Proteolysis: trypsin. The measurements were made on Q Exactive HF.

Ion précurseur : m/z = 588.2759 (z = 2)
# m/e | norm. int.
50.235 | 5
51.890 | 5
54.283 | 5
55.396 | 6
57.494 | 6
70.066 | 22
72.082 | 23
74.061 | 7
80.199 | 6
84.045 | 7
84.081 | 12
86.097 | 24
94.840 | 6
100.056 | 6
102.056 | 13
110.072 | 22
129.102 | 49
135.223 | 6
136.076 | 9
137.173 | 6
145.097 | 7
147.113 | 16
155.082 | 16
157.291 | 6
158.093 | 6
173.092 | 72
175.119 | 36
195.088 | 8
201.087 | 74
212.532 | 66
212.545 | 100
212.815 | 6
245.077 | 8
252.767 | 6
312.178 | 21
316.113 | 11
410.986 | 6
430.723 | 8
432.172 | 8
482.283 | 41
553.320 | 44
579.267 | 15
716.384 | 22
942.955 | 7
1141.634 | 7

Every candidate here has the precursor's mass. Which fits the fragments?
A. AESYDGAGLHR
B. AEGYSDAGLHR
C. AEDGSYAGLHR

C, namely AEDGSYAGLHR. b and y ions matched to peaks: 5 for A, 5 for B and 8 for C.

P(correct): 0.99
Fragment matches: b2 (201.087) | a2 (173.092) | y5 (553.320) | y4 (482.283) | y1 (175.119) | Imm-L/I (86.097) | y6 (716.384) | Imm-H (110.072) | y2 (312.178) | prec-H2O 2+ (579.267) | Imm-E (102.056) | b3 (316.113) | Imm-Y (136.076) | internal ED (245.077) | y8 2+ (430.723) | Imm-E-H2O (84.045) | y1-NH3 (158.093)